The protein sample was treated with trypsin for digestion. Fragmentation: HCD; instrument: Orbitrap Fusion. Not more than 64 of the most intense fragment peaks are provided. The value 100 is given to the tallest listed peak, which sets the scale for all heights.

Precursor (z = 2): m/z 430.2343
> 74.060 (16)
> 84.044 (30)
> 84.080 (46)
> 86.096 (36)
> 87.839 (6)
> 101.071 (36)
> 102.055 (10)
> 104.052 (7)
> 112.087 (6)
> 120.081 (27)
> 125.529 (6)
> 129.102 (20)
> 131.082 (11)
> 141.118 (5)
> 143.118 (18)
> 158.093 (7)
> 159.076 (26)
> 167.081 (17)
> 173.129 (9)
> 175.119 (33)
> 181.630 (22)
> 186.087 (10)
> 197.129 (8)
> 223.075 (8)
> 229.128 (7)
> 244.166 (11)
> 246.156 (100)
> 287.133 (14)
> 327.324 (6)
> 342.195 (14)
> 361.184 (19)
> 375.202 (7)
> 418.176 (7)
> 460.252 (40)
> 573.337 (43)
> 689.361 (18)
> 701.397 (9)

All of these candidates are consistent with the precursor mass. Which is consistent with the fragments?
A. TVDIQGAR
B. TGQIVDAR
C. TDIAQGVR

B

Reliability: very strong
Assigned peaks: 246.156: y2, 573.337: y5, 460.252: y4, 101.071: immonium Q, 86.096: immonium L/I, 175.119: y1, 84.044: immonium Q-NH3, 159.076: b2, 361.184: y3, 74.060: a1, 287.133: b3, 342.195: y6-H2O++, 131.082: a2, 186.087: GQ internal, 701.397: y6, 158.093: y1-NH3, 229.128: y2-NH3, 112.087: immonium R-NH3